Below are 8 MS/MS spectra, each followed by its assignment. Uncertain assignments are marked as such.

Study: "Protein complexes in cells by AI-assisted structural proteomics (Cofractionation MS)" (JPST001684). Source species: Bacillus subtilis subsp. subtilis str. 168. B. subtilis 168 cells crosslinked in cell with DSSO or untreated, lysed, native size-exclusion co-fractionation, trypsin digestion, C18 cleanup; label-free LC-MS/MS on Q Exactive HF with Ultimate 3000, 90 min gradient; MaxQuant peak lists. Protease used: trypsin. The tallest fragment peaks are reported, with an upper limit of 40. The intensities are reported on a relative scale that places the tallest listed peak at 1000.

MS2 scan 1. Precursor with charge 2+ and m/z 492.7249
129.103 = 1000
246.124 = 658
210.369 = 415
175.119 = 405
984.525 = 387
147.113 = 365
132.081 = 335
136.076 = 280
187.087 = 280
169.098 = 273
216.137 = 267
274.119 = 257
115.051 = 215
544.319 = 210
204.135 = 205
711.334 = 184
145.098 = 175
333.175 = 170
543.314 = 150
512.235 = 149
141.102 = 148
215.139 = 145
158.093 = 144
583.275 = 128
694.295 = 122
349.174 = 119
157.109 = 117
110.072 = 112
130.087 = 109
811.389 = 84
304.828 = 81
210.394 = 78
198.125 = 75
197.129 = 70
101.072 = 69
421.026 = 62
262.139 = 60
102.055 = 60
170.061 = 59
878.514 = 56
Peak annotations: 147.11 -> y1; 262.14 -> y2; 349.17 -> y3; 512.24 -> y4; 583.28 -> y5; 711.33 -> y6; 274.12 -> b2; 129.10 -> y1-H2O; 130.09 -> y1-NH3; 694.30 -> y6-NH3; 246.12 -> a2; 101.07 -> Q immonium; 136.08 -> Y immonium
Rank 1: SWQAYSDK
Probability: 99%
Other candidates: nothing close

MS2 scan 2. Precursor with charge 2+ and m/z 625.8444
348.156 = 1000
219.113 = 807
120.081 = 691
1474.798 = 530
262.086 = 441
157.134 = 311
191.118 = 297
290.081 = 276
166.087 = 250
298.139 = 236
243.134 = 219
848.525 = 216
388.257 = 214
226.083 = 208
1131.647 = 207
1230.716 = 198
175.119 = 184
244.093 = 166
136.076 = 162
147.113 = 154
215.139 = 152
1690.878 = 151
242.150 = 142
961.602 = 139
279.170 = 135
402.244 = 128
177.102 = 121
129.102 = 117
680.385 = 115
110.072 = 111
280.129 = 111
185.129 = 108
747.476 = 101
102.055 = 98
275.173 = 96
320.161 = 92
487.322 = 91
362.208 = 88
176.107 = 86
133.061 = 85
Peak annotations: 147.11 -> y1; 275.17 -> y2; 388.26 -> y3; 487.32 -> y4; 747.48 -> y6; 848.53 -> y7; 961.60 -> y8; 290.08 -> b2; 129.10 -> y1-H2O; 262.09 -> a2; 362.21 -> internal-LTF; 120.08 -> F immonium
Rank 1: DC[+71.0371]LTFLVLQK
Probability: 90%
Other candidates: nothing close

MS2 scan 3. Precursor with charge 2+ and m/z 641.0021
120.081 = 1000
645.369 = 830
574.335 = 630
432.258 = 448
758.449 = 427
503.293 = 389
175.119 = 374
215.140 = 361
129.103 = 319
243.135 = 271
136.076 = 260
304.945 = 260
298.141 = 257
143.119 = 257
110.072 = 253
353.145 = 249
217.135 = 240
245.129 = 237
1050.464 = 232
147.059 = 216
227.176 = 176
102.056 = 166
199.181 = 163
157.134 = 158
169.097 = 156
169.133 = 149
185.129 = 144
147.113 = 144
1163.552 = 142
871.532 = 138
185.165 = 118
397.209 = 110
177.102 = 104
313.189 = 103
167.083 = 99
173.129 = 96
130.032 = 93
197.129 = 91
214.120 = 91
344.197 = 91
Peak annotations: no ion series assigned
Rank 1: no peptide assigned

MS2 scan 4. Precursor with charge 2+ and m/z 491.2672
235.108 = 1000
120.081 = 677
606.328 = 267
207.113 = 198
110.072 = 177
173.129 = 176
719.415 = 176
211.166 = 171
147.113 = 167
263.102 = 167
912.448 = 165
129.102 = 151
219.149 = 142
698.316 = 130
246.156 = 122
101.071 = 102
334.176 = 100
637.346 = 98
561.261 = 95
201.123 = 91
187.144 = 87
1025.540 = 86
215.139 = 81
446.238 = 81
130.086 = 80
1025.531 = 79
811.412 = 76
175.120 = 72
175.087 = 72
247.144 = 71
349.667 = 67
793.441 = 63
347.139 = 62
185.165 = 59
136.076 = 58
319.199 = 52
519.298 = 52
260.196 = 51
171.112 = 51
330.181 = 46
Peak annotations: no ion series assigned
Rank 1: none found

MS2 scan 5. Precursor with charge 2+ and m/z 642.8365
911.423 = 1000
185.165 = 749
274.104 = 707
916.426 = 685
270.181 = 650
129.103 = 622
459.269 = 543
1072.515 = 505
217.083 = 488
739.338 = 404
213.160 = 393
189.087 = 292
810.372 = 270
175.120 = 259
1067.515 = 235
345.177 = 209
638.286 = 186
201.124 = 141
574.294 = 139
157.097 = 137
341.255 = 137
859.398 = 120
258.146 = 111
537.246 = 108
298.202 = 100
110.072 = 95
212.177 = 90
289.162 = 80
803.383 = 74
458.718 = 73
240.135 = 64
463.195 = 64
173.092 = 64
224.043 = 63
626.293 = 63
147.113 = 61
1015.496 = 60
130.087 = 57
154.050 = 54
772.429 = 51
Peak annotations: no ion series assigned
Rank 1: no peptide assigned

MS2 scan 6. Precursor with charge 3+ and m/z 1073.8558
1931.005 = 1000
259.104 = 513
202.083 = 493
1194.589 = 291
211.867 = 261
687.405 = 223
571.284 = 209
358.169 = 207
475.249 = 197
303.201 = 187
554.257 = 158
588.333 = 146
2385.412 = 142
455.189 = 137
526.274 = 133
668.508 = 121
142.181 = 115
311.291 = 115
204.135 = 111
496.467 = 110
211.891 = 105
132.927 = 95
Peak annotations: no ion series assigned
Rank 1: no reliable match

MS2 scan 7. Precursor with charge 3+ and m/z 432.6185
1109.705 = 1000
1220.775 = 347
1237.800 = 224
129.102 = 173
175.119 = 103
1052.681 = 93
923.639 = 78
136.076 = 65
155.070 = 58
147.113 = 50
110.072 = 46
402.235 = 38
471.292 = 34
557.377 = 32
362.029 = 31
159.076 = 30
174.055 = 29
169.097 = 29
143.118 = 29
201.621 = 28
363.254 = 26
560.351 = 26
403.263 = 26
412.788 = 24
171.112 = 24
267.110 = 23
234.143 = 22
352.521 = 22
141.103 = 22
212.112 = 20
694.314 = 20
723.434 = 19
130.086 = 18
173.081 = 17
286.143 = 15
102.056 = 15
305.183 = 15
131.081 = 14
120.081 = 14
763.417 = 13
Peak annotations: no ion series assigned
Rank 1: not identified

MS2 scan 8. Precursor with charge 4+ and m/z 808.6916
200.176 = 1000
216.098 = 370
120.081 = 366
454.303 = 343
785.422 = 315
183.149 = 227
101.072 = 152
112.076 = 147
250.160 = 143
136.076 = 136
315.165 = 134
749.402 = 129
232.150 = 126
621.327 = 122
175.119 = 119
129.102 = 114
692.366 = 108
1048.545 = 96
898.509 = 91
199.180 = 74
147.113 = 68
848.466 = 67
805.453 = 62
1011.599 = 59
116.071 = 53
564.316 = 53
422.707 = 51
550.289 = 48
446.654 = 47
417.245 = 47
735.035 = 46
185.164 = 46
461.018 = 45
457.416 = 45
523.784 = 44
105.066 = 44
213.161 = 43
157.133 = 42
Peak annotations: no ion series assigned
Rank 1: not identified